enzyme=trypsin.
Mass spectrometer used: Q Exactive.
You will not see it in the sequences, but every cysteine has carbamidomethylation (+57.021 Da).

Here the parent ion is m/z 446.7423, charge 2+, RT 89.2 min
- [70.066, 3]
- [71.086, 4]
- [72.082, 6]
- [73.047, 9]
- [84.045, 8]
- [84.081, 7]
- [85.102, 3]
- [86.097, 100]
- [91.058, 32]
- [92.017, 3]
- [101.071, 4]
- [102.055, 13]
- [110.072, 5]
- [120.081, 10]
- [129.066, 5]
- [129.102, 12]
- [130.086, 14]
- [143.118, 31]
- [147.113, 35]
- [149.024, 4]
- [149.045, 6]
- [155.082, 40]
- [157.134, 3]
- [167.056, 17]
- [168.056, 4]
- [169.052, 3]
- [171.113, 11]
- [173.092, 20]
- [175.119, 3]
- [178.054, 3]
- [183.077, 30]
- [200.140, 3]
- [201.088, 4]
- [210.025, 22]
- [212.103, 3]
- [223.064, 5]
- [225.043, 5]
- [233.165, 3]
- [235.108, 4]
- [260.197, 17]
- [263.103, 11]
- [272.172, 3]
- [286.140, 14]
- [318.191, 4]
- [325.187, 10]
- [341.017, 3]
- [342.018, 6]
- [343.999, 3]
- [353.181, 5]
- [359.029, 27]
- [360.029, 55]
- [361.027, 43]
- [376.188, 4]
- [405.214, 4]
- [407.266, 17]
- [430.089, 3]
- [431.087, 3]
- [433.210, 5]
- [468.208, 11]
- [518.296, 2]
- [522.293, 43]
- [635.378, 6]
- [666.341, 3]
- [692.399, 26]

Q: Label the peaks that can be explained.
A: 147.113 y1, 260.197 y2, 407.266 y3, 522.293 y4, 635.378 y5, 318.191 y5++, 692.399 y6, 201.088 b2, 129.102 y1-H2O, 130.086 y1-NH3, 183.077 b2-H2O, 353.181 b4-H2O, 468.208 b5-H2O, 102.055 a1, 173.092 a2, 101.071 int. AG-CO, 129.066 int. AG, 143.118 int. GL-CO, 171.113 int. GL, 235.108 int. DF-CO, 263.103 int. DF, 286.140 int. GLD, 376.188 int. LDF, 433.210 int. GLDF, 84.045 Imm-E-H2O, 84.081 Imm-K-NH3, 86.097 Imm-L/I, 120.081 Imm-F

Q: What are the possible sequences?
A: EAGLDFLK, probability 0.99

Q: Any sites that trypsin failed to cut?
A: Zero missed sites.

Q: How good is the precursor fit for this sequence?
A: The m/z should be 446.7424 in theory, so the error is -0.2 ppm.

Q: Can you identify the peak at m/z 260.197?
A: The peak at m/z 260.197 comes from y2, that is, the last 2 residues (LK), charge 1+.